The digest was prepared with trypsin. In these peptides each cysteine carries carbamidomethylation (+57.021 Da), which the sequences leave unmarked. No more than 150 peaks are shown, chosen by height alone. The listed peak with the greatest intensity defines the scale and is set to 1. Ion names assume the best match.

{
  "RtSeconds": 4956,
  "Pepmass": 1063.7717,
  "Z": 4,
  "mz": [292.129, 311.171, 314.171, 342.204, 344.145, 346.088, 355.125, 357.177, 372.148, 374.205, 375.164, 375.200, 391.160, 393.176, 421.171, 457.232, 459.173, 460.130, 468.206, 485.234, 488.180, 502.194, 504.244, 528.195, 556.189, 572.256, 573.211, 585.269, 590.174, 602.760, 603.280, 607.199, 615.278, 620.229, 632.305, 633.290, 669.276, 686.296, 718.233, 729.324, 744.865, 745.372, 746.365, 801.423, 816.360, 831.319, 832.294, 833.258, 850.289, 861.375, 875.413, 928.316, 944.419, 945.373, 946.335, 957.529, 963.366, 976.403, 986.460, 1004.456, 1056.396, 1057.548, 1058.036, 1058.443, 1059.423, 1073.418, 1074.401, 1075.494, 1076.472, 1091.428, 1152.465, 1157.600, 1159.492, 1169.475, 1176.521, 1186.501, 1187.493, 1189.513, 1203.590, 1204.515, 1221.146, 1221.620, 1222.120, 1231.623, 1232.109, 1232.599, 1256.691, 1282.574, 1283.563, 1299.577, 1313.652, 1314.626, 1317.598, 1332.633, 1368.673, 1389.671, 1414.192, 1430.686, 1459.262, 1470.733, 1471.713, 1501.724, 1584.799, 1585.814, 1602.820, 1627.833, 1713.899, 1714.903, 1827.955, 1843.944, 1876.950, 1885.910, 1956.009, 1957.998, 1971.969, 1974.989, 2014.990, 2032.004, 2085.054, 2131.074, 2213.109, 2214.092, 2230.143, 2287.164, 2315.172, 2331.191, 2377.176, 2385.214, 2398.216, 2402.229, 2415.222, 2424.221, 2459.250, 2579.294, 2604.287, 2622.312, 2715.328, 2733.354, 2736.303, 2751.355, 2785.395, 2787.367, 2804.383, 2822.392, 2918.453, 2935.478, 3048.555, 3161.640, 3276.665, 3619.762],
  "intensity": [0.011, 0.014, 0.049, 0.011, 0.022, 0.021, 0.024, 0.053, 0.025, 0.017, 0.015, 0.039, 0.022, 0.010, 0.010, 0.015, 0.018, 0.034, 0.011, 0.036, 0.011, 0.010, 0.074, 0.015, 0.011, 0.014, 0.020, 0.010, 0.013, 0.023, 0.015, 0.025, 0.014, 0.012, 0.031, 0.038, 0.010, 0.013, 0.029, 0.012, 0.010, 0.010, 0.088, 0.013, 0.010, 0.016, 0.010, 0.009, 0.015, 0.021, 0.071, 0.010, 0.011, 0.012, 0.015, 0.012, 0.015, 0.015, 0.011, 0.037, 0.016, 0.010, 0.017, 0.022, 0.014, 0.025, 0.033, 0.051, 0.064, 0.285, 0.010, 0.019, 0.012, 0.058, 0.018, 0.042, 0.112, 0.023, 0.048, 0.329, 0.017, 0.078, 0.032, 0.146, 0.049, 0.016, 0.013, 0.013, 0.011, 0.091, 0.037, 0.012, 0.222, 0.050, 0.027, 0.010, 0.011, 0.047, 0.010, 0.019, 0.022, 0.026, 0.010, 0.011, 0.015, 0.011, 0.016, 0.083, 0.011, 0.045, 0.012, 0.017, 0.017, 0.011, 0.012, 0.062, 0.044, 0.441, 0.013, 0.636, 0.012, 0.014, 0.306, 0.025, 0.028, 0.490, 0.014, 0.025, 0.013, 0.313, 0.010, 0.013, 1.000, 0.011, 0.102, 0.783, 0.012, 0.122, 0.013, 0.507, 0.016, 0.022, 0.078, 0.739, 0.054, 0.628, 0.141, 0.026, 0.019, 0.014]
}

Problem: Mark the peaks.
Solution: 375.20 = y3 +EAR | 504.24 = y4 +E | 633.29 = y5 +E | 746.37 = y6 +I | 875.41 = y7 +E | 1004.46 = y8 +E | 1075.49 = y9 +A | 1203.59 = y10 +K | 1332.63 = y11 +E | 744.87 = y12(2+) +R | 1714.90 = y14 +IL | 1843.94 = y15 +E | 1974.99 = y16 +M | 2032.00 = y17 +G | 2131.07 = y18 +V | 2230.14 = y19 +V | 2331.19 = y20 +T | 2402.23 = y21 +A | 2459.25 = y22 +G | 2622.31 = y23 +Y | 2751.36 = y24 +E | 2822.39 = y25 +A | 2935.48 = y26 +L | 3048.56 = y27 +I | 3161.64 = y28 +L | 3276.67 = y29 +D | 357.18 = b3 +LQD | 485.23 = b4 +Q | 632.31 = b5 +F | 861.38 = b7 +ND | 976.40 = b8 +D | 1091.43 = b9 +D | 1204.52 = b10 +L | 1317.60 = b11 +I | 1430.69 = b12 +L | 1501.72 = b13 +A | 3619.76 = b32 | 1314.63 = y11-H2O | 1470.73 = y12-H2O | 1471.71 = y12-NH3 | 1584.80 = y13-NH3 | 2014.99 = y17-NH3 | 2213.11 = y19-NH3 | 2385.21 = y21-NH3 | 1221.62 = y22-NH3(2+) | 2604.29 = y23-H2O | 2733.35 = y24-H2O | 2804.38 = y25-H2O | 2918.45 = y26-NH3 | 468.21 = b4-NH3 | 615.28 = b5-NH3 | 729.32 = b6-NH3 | 1073.42 = b9-H2O | 1074.40 = b9-NH3 | 1186.50 = b10-H2O | 1187.49 = b10-NH3 | 1299.58 = b11-H2O | 1176.52 = a10 | 292.13 = int. YGA | 314.17 = int. LAE | 342.20 = int. DLI | 344.15 = int. DDL | 346.09 = int. DDD | 391.16 = int. DQF | 393.18 = int. YGAT | 421.17 = int. AEYG | 457.23 = int. DDLI | 459.17 = int. DDDL | 460.13 = int. NDDD | 745.37 = y12(2+) iso1 | 1222.12 = y22-NH3(2+) iso1 | 1585.81 = y13-NH3 iso1

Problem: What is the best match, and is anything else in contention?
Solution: LQDQFNDDDLILAEYGATVVGMEILREKAEEIEEEAR
Assignment confidence: very high, 99%

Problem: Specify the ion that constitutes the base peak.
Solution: For m/z 2459.250, the assignment is y22: the last 22 residues (GATVVGMEILREKAEEIEEEAR), charge 1+.

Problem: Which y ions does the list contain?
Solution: y3, y4, y5, y6, y7, y8, y9, y10, y11, y12, y14, y15, y16, y17, y18, y19, y20, y21, y22, y23, y24, y25, y26, y27, y28 and y29.

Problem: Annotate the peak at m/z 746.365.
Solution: The signal at m/z 746.365 is annotated y6: the last 6 residues (IEEEAR), charge 1+.

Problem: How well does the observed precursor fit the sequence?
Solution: Calculated m/z: 1063.7705; error: +1.1 ppm.